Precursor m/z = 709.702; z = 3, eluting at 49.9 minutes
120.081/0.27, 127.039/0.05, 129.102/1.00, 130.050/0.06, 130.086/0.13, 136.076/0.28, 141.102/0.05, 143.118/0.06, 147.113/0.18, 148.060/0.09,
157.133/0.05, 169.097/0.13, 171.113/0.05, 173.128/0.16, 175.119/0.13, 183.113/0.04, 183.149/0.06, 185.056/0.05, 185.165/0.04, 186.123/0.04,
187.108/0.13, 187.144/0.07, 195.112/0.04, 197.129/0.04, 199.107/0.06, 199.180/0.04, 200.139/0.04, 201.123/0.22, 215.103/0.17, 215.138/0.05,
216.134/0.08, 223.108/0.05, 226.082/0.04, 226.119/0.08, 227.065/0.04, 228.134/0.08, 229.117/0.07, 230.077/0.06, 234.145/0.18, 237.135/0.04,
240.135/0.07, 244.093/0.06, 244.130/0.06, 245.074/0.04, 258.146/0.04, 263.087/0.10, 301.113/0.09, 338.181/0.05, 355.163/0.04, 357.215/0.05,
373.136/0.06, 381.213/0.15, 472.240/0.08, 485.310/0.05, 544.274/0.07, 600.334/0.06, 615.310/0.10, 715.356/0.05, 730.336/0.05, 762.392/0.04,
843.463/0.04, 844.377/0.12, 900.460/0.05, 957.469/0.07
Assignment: VDISGVKIDDKINDAYFSK
Confidence: very high
Molecular formula: C95H151N23O32; Monoisotopic mass: 2126.0895 Da; Intensity explained: 58%; Bonds covered: 11 of 18; Order not fixed by the main ion series: V1-D2, S4-G5, V6-K11
Peak labels:
120.081/0.27 "F immonium", 127.039/0.05 "none", 129.102/1.00 "y1-H2O", 130.050/0.06 "none", 130.086/0.13 "y1-NH3", 136.076/0.28 "Y immonium", 141.102/0.05 "none", 143.118/0.06 "none", 147.113/0.18 "y1", 148.060/0.09 "none",
157.133/0.05 "none", 169.097/0.13 "none", 171.113/0.05 "none", 173.128/0.16 "none", 175.119/0.13 "none", 183.113/0.04 "none", 183.149/0.06 "none", 185.056/0.05 "none", 185.165/0.04 "none", 186.123/0.04 "none",
187.108/0.13 "a2", 187.144/0.07 "none", 195.112/0.04 "none", 197.129/0.04 "none", 199.107/0.06 "none", 199.180/0.04 "none", 200.139/0.04 "none", 201.123/0.22 "none", 215.103/0.17 "b2", 215.138/0.05 "none",
216.134/0.08 "y2-H2O", 223.108/0.05 "none", 226.082/0.04 "none", 226.119/0.08 "int. SGV-H2O", 227.065/0.04 "none", 228.134/0.08 "none", 229.117/0.07 "none", 230.077/0.06 "none", 234.145/0.18 "y2", 237.135/0.04 "none",
240.135/0.07 "int. ISG-H2O", 244.093/0.06 "none", 244.130/0.06 "int. SGV", 245.074/0.04 "none", 258.146/0.04 "int. ISG", 263.087/0.10 "none", 301.113/0.09 "int. NDA", 338.181/0.05 "none", 355.163/0.04 "none", 357.215/0.05 "int. KID",
373.136/0.06 "none", 381.213/0.15 "y3", 472.240/0.08 "b5", 485.310/0.05 "none", 544.274/0.07 "y4", 600.334/0.06 "none", 615.310/0.10 "y5", 715.356/0.05 "none", 730.336/0.05 "y6", 762.392/0.04 "none",
843.463/0.04 "none", 844.377/0.12 "y7", 900.460/0.05 "y16++", 957.469/0.07 "y8"

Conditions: Proteolysis: trypsin. Acquired on Q Exactive with HCD.